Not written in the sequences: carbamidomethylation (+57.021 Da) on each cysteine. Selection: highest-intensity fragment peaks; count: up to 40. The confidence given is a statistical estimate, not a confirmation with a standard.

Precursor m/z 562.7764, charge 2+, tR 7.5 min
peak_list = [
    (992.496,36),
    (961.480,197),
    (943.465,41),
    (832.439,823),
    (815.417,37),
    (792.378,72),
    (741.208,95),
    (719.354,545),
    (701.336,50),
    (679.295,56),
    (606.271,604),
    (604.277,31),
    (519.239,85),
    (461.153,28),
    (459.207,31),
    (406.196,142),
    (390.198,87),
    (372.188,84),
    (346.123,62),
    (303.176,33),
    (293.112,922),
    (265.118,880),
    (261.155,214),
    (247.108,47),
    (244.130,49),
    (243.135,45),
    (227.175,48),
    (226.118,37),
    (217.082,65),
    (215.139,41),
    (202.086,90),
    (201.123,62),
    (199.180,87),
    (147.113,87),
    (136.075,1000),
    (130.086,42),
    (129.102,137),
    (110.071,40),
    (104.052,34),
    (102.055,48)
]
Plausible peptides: {"YELLSEENK": "99%"}
Calculated monoisotopic mass: 1123.5397 Da
Share of listed intensity explained: 91%
Bond coverage: 8 of 8
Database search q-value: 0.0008
Neutral mass: 1123.538 Da
Assigned peaks: {"147.11": "y1 +K", "261.16": "y2 +N", "390.20": "y3 +E", "519.24": "y4 +E", "606.27": "y5 +S", "719.35": "y6 +L", "832.44": "y7 +L", "961.48": "y8 +E", "293.11": "b2 +YE", "406.20": "b3 +L", "129.10": "y1-H2O", "130.09": "y1-NH3", "244.13": "y2-NH3", "372.19": "y3-H2O", "815.42": "y7-NH3", "943.47": "y8-H2O", "265.12": "a2", "199.18": "int(LL-CO)", "201.12": "int(LS)", "215.14": "int(EL-CO)", "217.08": "int(SE)", "227.18": "int(LL)", "243.14": "int(EL)", "346.12": "int(SEE)", "459.21": "int(LSEE)", "102.06": "E immonium", "136.08": "Y immonium"}

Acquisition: The digestion used trypsin. The instrument was Orbitrap Fusion Lumos.